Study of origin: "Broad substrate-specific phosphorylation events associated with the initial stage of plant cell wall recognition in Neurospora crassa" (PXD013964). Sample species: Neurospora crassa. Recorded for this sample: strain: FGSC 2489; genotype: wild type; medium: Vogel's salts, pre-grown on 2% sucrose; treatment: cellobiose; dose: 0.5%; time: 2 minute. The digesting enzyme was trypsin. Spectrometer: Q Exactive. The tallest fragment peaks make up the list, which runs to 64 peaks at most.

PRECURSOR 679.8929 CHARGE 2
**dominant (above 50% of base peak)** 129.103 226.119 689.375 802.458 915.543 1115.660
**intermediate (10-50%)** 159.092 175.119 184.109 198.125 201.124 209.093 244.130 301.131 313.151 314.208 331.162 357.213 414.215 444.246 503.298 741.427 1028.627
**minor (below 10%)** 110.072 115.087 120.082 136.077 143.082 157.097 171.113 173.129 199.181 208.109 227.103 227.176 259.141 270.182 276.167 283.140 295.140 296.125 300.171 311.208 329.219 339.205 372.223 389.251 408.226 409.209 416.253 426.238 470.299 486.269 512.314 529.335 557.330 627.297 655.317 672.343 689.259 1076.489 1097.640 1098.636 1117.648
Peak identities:
159.09	imm. W
173.13	internal SL-CO
175.12	y1
199.18	internal LI-CO
201.12	internal SL
226.12	b2-H2O
227.10	b2-NH3
227.18	internal LI
244.13	b2
259.14	y2-NH3
276.17	y2
300.17	internal IW
301.13	internal WN
311.21	internal KSL-H2O
313.15	b3-H2O
314.21	internal SLI
329.22	internal KSL
331.16	b3
372.22	y3-NH3
389.25	y3
414.22	internal IWN
416.25	a4
426.24	b4-H2O
444.25	b4
486.27	y4-NH3
503.30	y4
529.34	a5
557.33	b5
672.34	y5-NH3
689.38	y5
802.46	y6
915.54	y7
1028.63	y8
1097.64	y9-H2O
1098.64	y9-NH3
1115.66	y9
Leading candidate: DKSLIIWNLTR
Conf.: 99%
PTMs: none; Calculated mass: 1357.7718 Da; Share of listed intensity explained: 71%; Backbone bonds with an ion: 9 of 10; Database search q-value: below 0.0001; Species: Neurospora crassa; Measured neutral mass: 1357.771 Da; Residues whose order the peaks leave open: D1-K2